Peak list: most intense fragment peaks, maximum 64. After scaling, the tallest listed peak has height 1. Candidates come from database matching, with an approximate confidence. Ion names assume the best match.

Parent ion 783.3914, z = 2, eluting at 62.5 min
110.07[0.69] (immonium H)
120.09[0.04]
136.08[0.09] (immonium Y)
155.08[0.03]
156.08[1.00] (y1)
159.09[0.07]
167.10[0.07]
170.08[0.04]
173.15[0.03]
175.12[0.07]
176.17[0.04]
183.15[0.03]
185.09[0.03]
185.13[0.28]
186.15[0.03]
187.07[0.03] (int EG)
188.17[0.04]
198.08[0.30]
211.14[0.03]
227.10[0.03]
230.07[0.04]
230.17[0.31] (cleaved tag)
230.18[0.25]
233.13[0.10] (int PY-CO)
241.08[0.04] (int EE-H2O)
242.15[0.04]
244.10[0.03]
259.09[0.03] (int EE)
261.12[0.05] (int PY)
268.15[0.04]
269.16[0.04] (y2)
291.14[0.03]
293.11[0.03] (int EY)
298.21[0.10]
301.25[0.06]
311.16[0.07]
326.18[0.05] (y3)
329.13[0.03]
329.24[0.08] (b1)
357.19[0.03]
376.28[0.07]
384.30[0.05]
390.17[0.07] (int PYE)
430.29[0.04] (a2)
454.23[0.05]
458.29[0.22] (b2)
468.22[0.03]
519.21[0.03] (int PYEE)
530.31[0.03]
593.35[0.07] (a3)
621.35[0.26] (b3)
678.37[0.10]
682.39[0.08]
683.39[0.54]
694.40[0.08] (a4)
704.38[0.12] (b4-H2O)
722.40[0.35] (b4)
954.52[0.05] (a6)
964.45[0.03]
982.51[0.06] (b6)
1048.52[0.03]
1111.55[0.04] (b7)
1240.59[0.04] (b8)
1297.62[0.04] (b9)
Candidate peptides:
* (tmt)-VEYTPYEEGLH (prob. 0.99)
Mods: a TMT 6/10/11-plex tag on the N-terminus
Chemical formula: C69[13C]4H105N14[15N]O23
Calculated mass: 1564.7612 Da
Precursor mass error: +4.5 ppm
Explained intensity: 58%
Cleavages seen: 9 of 10
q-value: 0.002
Neutral mass: 1564.768 Da

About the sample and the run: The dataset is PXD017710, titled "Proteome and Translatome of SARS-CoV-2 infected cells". Sample origin: Homo sapiens. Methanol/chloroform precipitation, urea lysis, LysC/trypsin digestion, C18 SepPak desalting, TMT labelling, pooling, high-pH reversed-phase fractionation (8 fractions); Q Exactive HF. Sample conditions: run type: fraction series; material: cells; fraction: 1. The protease used was trypsin. Spectra were acquired by HCD fragmentation; the instrument was Q Exactive HF.